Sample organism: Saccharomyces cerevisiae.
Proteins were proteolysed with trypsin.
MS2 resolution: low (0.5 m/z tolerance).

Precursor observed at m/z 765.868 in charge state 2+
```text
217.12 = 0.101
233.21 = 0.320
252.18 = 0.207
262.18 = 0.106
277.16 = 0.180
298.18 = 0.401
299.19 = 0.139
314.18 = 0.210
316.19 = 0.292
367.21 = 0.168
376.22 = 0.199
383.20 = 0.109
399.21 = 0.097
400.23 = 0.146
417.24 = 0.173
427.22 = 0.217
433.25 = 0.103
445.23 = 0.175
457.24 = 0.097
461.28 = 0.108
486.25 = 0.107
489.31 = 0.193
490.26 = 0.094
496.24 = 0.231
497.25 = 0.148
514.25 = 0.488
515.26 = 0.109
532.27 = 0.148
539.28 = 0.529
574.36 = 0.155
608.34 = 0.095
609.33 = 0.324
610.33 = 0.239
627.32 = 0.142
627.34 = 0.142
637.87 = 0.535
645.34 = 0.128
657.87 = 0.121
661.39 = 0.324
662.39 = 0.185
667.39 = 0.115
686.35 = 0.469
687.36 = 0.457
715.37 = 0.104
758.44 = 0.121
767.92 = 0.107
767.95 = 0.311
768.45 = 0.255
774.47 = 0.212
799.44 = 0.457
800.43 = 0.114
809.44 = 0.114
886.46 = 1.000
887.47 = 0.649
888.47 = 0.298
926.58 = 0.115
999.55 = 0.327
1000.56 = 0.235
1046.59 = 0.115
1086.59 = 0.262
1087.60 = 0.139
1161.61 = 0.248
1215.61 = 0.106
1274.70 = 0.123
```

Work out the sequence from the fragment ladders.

The precursor's neutral mass is 1529.721 Da, given m/z 765.868 and charge 2+.

y ions: C-terminus first, starting mass water plus a proton (19.018):
y2 262.18: +243.16 = a gap that fits D + K/Q, or E + N, or G + W, or R + S (order open)
y3 376.22: +114.04 = N
y4 539.28: +163.06 = Y
y5 686.35: +147.07 = F
y6 799.44: +113.09 = L/I
y7 886.46: +87.02 = S
y8 999.55: +113.09 = L/I
y9 1086.59: +87.04 = S
y10 1215.61: +129.02 = E
Remaining mass between the last y ion and MH+: 315.12 = a gap that fits E + W (order open)

From the N-terminus, the b series, with one proton (1.007) as its origin:
b2 217.12: +216.11 = a gap that fits D + T, or E + S (order open)
b3 316.19: +99.07 = V
b4 445.23: +129.04 = E
b5 532.27: +87.04 = S
b6 645.34: +113.07 = L/I

Together the steps give [216.11]VESLSLFYN[243.16], with each open stretch written as its mass. L is written for L/I.

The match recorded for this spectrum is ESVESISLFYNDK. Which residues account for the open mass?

ES weighs 216.075, for the gap of 216.11.
DK weighs 243.122, for the gap of 243.16.
Total: 1529.725 Da calculated, 1529.721 Da from the precursor.

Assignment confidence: high
Assignments:
| m/z | ion |
|---|---|
| 217.12 | b2 |
| 262.18 | y2 |
| 298.18 | b3-H2O |
| 316.19 | b3 |
| 376.22 | y3 |
| 400.23 | y6++ |
| 417.24 | a4 |
| 427.22 | b4-H2O |
| 445.23 | b4 |
| 514.25 | b5-H2O |
| 515.26 | b5-H2O 13C |
| 532.27 | b5 |
| 539.28 | y4 |
| 608.34 | y10++ |
| 627.32 | b6-H2O |
| 645.34 | b6 |
| 657.87 | y11++ |
| 686.35 | y5 |
| 799.44 | y6 |
| 800.43 | y6 13C |
| 886.46 | y7 |
| 887.47 | y7 13C |
| 999.55 | y8 |
| 1000.56 | y8 13C |
| 1086.59 | y9 |
| 1087.60 | y9 13C |
| 1215.61 | y10 |